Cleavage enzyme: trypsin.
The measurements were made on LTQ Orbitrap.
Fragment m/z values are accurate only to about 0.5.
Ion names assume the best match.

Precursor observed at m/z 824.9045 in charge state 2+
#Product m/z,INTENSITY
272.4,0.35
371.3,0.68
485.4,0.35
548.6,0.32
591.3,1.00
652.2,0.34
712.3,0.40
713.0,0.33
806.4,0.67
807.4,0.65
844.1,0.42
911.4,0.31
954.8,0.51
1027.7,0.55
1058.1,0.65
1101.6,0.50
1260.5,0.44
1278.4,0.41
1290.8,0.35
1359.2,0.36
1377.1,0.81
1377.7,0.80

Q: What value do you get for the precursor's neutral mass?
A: That works out to 1647.794 Da: (m/z − 1.00728) × 2.

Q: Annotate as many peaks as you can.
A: {"371.3": "y(3)+", "591.3": "y(5)+", "954.8": "y(8)+", "1101.6": "y(9)+", "1377.7": "y(11)+", "911.4": "b(8)+", "272.4": "y(2)+ or b(3)+"}

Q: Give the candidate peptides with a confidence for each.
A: SLAEFFTDFGYVPR, firm

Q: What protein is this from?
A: 2-oxoadipate dioxygenase/decarboxylase, chloroplastic/amyloplastic (FLO7, Q337M4), residues 122 to 135.

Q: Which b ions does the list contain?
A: b8.

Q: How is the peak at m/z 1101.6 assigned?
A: The peak at m/z 1101.6 is the ion y(9)+, which here means the last 9 residues (FTDFGYVPR), charge 1+.

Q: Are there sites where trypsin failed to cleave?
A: None.